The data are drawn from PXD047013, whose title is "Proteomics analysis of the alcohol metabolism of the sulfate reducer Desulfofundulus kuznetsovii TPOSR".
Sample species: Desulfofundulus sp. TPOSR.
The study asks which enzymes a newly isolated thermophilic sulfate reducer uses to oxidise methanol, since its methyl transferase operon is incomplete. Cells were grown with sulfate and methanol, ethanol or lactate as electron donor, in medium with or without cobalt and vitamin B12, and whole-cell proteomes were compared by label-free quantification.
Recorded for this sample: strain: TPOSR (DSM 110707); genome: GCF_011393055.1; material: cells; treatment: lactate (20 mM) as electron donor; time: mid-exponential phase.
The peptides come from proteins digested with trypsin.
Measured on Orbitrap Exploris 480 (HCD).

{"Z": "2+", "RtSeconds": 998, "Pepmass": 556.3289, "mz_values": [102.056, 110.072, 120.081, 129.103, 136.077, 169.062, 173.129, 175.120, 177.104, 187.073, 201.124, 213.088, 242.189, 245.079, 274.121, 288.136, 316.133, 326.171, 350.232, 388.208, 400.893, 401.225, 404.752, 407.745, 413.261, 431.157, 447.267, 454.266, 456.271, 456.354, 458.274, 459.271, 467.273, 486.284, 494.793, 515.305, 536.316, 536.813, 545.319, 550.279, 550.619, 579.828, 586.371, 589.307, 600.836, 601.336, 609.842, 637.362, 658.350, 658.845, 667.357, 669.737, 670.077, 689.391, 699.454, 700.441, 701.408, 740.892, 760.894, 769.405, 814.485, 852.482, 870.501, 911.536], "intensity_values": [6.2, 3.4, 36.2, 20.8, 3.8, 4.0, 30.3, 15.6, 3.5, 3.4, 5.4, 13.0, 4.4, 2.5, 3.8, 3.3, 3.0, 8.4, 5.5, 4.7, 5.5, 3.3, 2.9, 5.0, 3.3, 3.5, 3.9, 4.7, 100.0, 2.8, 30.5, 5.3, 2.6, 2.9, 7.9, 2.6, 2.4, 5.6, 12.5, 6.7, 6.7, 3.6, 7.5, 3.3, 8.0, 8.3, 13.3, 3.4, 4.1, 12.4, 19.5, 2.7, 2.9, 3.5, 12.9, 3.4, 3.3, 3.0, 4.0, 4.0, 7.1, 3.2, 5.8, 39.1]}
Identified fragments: {"y1 +R": 175.120, "y4 +PVS": 458.274, "y5 +K": 586.371, "y6 +L": 699.454, "y6++": 350.232, "y7 +D": 814.485, "y7++": 407.745, "y8 +P": 911.536, "y8++": 456.271, "b2 +SI": 201.124, "y8-H2O++": 447.267, "b6-NH3": 637.362, "a2": 173.129, "int(PD)": 213.088, "int(LK)": 242.189, "int(IPD)": 326.171, "int(PDLK)": 454.266}
Ranked matches:
* SIPDLKPVSR, 99%
Elemental formula: C49H86N14O15
Calculated mass: 1110.6397 Da
Intensity explained: 51%
Bond coverage: 6 of 9
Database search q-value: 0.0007
Protein: Pantothenate synthetase (panC, A0A1M6DZG7)
Precursor neutral mass: 1110.643 Da
Residues whose order the peaks leave open: S1-I2, P7-S9